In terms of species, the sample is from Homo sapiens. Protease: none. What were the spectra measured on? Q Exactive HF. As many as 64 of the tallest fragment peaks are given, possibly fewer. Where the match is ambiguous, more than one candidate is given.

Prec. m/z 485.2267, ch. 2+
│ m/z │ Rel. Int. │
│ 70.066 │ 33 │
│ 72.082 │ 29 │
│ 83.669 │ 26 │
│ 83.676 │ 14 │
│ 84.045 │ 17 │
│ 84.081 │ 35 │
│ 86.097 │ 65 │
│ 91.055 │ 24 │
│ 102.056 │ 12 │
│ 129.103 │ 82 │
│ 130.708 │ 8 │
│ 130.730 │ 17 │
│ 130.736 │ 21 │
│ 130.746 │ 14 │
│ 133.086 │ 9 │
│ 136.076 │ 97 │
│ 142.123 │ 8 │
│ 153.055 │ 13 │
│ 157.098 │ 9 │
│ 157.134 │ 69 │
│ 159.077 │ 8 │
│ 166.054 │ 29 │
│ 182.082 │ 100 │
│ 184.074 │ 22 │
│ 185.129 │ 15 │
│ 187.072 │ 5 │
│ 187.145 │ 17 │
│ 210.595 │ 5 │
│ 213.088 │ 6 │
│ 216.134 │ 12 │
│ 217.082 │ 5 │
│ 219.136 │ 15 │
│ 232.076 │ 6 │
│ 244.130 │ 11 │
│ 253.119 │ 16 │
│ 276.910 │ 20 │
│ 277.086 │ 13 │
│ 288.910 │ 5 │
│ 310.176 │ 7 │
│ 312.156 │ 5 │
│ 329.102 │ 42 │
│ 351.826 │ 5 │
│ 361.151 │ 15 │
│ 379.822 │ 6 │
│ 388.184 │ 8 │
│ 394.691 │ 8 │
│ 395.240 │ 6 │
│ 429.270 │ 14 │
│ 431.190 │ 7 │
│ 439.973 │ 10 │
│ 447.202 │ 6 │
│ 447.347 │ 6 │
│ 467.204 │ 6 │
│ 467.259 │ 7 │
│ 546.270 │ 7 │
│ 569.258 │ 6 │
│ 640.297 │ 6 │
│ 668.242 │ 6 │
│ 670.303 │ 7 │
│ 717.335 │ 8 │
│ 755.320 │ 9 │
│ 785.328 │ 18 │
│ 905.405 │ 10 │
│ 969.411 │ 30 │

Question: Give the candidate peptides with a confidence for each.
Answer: SKAC(+57.02)VGNAY
Match confidence: 99%
Other candidates: none

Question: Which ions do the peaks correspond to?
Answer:
y1 182.08
y2 253.12
b2 216.13
b4 447.20
b5 546.27
b7 717.34
b8 2+ 394.69
immonium V 72.08
immonium K-NH3 84.08
immonium Y 136.08

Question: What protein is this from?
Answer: Nuclear pore complex protein Nup50 (NUP50, Q9UKX7), residues 148 to 156.